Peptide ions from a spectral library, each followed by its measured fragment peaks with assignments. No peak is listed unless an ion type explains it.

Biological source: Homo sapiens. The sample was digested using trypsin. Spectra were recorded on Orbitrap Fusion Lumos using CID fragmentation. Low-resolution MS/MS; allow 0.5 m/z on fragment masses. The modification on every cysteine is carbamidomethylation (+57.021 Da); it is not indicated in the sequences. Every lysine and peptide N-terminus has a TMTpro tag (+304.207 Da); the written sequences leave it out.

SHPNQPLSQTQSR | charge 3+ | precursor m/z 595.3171
371.01 / 19 [b(4)(2+)]
434.99 / 53 [b(5)(2+)]
459.01 / 13 [y(8)(2+)]
483.49 / 4 [b(6)(2+)]
491.33 / 2 [y(4)]
501.34 / 5 [a(2)]
511.32 / 9 [b(2)-H2O]
539.93 / 9 [b(7)(2+)]
628.60 / 100 [y(11)(2+)]
706.36 / 9 [y(6)]
740.28 / 3 [b(4)]
819.40 / 3 [y(7)]
868.44 / 4 [b(5)]
869.36 / 3 [b(5) M+1]
916.47 / 40 [y(8)]
917.52 / 21 [y(8) M+1]
1044.56 / 5 [y(9)]
1045.61 / 4 [y(9) M+1]
Probability: 0.99

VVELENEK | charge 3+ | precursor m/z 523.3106
347.94 / 35 [y(3)(2+)]
373.53 / 26 [b(4)(2+)]
437.98 / 69 [b(5)(2+)]
451.41 / 77 [y(1)]
452.44 / 13 [y(1) M+1]
468.93 / 7 [y(5)(2+)]
495.06 / 23 [b(6)(2+)]
559.67 / 100 [b(7)(2+)]
580.31 / 17 [y(2)]
632.41 / 17 [b(3)]
677.30 / 23 [y(3)-NH3]
678.43 / 6 [y(3)-NH3 M+1]
694.36 / 11 [y(3)]
745.48 / 24 [b(4)]
746.50 / 7 [b(4) M+1]
806.39 / 8 [y(4)-NH3]
874.45 / 19 [b(5)]
875.52 / 8 [b(5) M+1]
Probability: 0.99

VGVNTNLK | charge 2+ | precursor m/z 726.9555
376.21 / 15 [a(1)]
404.45 / 50 [b(1)]
451.36 / 44 [y(1)]
461.39 / 14 [b(2)]
532.46 / 13 [a(3)]
560.43 / 36 [b(3)]
564.39 / 19 [y(2)]
674.30 / 22 [b(4)]
678.32 / 12 [y(3)]
717.95 / 100 [p-H2O(2+)]
775.48 / 13 [b(5)]
779.48 / 24 [y(4)]
889.54 / 22 [b(6)]
893.57 / 51 [y(5)]
1002.52 / 38 [b(7)]
1049.61 / 68 [y(7)]
Probability: 0.99